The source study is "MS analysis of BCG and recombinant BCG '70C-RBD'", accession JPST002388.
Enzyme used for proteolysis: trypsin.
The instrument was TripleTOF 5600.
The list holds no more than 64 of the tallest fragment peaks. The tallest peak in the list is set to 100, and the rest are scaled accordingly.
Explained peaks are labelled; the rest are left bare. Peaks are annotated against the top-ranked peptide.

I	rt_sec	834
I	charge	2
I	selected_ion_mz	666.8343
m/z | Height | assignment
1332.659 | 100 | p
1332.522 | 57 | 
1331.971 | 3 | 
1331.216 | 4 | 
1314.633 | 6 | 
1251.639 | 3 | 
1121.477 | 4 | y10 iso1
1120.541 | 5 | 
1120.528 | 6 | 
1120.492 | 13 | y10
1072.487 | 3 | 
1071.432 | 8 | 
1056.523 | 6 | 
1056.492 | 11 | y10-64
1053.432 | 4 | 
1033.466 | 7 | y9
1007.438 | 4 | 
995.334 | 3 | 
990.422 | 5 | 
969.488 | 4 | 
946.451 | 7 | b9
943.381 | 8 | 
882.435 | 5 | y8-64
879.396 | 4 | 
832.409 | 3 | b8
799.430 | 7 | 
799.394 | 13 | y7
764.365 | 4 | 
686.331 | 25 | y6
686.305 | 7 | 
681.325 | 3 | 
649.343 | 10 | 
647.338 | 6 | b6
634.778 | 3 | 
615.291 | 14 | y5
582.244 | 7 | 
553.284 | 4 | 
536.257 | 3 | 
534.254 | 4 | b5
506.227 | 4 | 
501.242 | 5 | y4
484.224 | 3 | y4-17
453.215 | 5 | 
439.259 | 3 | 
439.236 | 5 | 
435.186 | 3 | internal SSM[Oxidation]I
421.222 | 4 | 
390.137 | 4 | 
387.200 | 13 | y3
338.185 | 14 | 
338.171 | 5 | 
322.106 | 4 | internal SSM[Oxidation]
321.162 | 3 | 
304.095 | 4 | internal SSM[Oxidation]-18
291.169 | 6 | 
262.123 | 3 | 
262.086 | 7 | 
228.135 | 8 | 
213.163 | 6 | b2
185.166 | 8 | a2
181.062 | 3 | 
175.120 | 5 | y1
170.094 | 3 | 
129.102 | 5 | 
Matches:
- LVSSM[Oxidation]IANNPDR: 0.99
Chemical formula: C54H93N17O20S
Error: +2.8 ppm
Cleavages seen: 8 of 11
Order taken from the database: L1-V2, S4-M5, P10-D11